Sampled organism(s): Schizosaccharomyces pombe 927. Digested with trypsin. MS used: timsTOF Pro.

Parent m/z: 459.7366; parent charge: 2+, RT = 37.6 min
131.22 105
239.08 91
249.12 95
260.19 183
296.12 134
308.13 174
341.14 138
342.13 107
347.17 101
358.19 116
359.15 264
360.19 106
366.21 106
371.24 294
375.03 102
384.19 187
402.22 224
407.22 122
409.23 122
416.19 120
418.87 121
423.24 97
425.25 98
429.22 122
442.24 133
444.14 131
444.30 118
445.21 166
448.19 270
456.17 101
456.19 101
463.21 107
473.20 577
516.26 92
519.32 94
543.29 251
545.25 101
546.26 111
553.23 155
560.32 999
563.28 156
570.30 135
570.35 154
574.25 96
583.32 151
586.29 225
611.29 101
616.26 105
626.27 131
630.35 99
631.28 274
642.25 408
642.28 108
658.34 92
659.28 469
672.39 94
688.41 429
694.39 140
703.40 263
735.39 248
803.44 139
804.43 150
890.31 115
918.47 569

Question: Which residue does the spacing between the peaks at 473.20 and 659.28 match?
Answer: Observed difference: 186.08. Matching residue: tryptophan (W). Residue mass: 186.08.

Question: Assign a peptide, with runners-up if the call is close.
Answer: DDKNWIK - 99%

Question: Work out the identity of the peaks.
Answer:
260.19  y2
341.14  b3-H2O
342.13  b3-NH3
359.15  b3
402.22  y6^2
429.22  internal KNW
456.17  b4-NH3
473.20  b4
543.29  y4-NH3
560.32  y4
642.25  b5-NH3
659.28  b5
688.41  y5
803.44  y6
918.47  p